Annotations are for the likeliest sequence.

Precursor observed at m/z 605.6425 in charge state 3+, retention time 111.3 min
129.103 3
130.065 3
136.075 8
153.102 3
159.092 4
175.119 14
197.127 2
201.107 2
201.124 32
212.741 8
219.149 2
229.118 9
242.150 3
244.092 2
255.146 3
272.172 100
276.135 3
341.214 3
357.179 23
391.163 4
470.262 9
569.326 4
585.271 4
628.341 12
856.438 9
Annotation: 175.119: y1, 272.172: y2, 628.341: y6, 856.438: y8, 229.118: b2, 357.179: b3, 470.262: b4, 569.326: b5, 255.146: y2-NH3, 201.124: a2, 242.150: internal IQ, 244.092: internal QD, 276.135: internal FQ, 391.163: internal FQD, 585.271: internal PMGALD
Top hit: DIQIVFQDPMGALDPR - confident, 99%
Molecular formula: C80H127N21O25S
Precursor mass error: +1.3 ppm
Share of listed intensity explained: 86%
Order taken from the database: D1-I2, F6-D8, P9-M10, G11-D14

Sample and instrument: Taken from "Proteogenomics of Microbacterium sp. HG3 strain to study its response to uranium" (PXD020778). The sample derives from Microbacterium sp. Experimental condition: strain: HG3. Protease: trypsin. Run on Q Exactive HF.